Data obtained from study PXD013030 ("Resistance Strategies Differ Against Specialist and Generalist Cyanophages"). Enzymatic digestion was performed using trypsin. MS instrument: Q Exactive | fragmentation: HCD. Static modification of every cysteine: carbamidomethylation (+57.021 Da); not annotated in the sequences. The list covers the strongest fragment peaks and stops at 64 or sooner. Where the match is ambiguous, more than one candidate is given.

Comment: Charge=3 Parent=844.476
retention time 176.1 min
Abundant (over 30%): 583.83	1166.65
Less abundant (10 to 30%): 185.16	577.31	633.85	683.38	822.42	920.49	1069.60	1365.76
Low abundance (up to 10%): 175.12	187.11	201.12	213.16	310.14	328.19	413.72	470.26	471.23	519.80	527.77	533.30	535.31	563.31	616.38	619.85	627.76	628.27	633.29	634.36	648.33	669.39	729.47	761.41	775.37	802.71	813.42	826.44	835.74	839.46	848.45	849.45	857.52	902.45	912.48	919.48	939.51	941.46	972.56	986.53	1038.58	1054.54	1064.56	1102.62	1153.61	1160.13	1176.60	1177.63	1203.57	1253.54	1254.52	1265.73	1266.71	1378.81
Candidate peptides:
- LVDPVGQHAHVLVPPDQLSLAIGR	confident
Modified residues: none | Molecular formula: C114H187N33O32 | Bonds covered: 11 of 23 | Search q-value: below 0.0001 | Neutral mass: 2530.406 Da
Explained peaks: 175.12 is y1; 185.16 is a2; 201.12 is int LS; 213.16 is b2; 310.14 is int PPD; 328.19 is b3; 527.77 is b10^2; 535.31 is y10^2; 563.31 is b6-H2O; 577.31 is b11^2; 583.83 is y11^2; 616.38 is y6; 633.85 is b12^2; 683.38 is b13^2; 729.47 is y7; 857.52 is y8; 1054.54 is b10; 1069.60 is y10; 1102.62 is y21^2; 1153.61 is b11; 1160.13 is y22^2; 1166.65 is y11; 1265.73 is y12; 1266.71 is b12; 1365.76 is b13; 1378.81 is y13